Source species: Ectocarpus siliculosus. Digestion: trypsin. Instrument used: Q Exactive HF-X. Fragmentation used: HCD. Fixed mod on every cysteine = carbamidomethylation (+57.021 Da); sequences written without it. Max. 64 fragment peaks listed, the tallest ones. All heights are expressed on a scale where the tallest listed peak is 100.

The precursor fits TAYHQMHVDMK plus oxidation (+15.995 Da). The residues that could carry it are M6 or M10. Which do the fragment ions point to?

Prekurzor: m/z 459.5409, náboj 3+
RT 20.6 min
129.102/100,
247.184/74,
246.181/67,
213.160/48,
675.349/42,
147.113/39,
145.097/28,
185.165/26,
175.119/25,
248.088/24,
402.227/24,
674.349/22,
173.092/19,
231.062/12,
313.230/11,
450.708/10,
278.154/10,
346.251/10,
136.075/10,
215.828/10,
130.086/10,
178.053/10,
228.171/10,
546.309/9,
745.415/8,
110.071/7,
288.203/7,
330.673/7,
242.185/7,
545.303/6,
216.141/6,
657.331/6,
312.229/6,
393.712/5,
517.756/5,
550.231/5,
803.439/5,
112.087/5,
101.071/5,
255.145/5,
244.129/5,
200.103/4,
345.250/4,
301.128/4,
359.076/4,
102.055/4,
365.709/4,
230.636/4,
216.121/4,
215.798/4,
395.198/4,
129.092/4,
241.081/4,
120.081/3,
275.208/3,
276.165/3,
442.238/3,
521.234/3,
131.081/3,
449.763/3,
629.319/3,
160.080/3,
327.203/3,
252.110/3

The modification sits at M6, so the peptide is TAYHQM[Oxidation]HVDMK. Evidence: y2 at 278.154 and b9²⁺ at 550.231. Fits M6. Does not fit M10.

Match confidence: 99%
Marked peaks: 147.113 = y1, 278.154 = y2, 521.234 = y8²⁺, 173.092 = b2, 550.231 = b9²⁺, 129.102 = y1-H2O, 130.086 = y1-NH3, 145.097 = a2, 101.071 = imm Q, 110.071 = imm H, 136.075 = imm Y